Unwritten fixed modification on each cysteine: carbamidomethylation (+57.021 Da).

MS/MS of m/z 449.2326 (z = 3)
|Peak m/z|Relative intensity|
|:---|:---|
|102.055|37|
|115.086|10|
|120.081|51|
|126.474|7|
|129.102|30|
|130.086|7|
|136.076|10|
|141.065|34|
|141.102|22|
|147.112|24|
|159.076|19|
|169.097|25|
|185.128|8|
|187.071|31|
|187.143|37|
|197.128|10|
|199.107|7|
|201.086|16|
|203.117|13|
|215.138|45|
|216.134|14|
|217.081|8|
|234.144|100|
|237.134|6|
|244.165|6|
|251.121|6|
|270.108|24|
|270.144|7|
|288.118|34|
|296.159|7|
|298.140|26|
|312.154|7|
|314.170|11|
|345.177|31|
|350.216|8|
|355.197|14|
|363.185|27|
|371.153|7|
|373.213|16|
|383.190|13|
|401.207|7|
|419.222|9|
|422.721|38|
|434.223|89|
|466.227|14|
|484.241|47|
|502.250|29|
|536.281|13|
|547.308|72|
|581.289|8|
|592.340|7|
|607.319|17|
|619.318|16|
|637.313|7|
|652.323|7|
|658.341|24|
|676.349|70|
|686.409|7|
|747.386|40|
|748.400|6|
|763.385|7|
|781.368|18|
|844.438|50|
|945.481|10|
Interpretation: ADTLTPAELAESK
Posterior probability: 0.99
Modifications: none
Chemical formula: C57H96N14O23
Theoretical neutral mass: 1344.6773 Da
Error: -1.0 ppm
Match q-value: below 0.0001
Neutral mass: 1344.676 Da
Residues whose order the peaks leave open: A1-D2
Annotated peaks:
102.055: imm E
129.102: y1-H2O
130.086: y1-NH3
141.102: internal-PA-CO
147.112: y1
159.076: a2
169.097: internal-PA
185.128: internal-LA
187.071: b2
187.143: internal-TL-CO
197.128: internal-TL-H2O
199.107: internal-TP
201.086: internal-AE
215.138: internal-TL
216.134: y2-H2O
217.081: internal-DT
234.144: y2
270.108: b3-H2O
270.144: internal-TPA
288.118: b3
296.159: internal-AEL-H2O
298.140: internal-PAE
314.170: internal-AEL
345.177: y3-H2O
363.185: y3
383.190: b4-H2O
401.207: b4
422.721: y8++
434.223: y4
484.241: b5-H2O
502.250: b5
547.308: y5
581.289: b6-H2O
652.323: b7-H2O
658.341: y6-H2O
676.349: y6
747.386: y7
781.368: b8-H2O
844.438: y8
945.481: y9

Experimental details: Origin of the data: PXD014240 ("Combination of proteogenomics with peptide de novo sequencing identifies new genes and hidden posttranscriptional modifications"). The sample material stems from Sordaria macrospora. Sample details: strain: R19027 (wild type); genotype: wild type; genome: PRJNA391581; material: mycelium; time: 7 days; medium: BMM liquid medium; method: trypsin digestion, pH 8. The enzyme used for digestion was trypsin.